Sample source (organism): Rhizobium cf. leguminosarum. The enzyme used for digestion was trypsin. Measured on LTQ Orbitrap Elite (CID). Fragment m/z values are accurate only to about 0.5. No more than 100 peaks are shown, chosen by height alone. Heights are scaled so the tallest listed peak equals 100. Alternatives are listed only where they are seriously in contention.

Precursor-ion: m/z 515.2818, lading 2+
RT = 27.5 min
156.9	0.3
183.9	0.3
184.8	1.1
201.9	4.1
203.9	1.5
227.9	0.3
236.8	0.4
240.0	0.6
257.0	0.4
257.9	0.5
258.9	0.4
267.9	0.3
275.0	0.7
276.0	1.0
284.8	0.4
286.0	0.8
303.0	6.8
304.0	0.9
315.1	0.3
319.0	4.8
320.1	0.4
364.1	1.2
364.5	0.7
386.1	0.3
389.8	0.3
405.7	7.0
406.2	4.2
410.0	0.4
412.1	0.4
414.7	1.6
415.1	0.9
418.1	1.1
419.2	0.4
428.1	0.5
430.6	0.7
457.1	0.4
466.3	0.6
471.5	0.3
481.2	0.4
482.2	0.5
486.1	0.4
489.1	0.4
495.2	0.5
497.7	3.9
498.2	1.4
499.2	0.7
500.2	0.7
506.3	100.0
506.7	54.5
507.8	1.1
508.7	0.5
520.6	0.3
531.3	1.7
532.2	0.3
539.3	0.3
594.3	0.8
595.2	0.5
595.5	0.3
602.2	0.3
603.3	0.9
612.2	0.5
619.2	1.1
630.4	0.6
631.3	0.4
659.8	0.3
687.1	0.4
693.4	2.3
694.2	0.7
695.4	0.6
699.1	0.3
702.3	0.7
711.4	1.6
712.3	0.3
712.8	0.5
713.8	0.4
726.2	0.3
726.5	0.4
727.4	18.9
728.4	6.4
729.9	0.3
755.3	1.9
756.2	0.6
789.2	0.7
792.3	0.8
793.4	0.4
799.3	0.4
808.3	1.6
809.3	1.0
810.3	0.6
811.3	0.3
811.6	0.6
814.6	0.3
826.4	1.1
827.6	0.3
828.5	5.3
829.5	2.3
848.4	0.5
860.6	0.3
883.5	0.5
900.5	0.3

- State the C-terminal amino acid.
  Lysine [K].

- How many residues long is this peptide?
  The peptide has 10 residues.

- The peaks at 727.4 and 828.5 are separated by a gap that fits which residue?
  The residue mass of threonine (T) is 101.0, which matches the gap of 101.1.

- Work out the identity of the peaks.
  319.0 y_3 +DGK, 727.4 y_7, 828.5 y_8 +T, 201.9 b_2 +SN, 303.0 b_3 +T, 405.7 y_8-18(2+), 693.4 b_7-18, 506.3 prec-18(2+), 694.2 b_7-18 iso1, 728.4 y_7 iso1, 829.5 y_8 iso1

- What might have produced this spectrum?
  SNTPVLVDGK (high)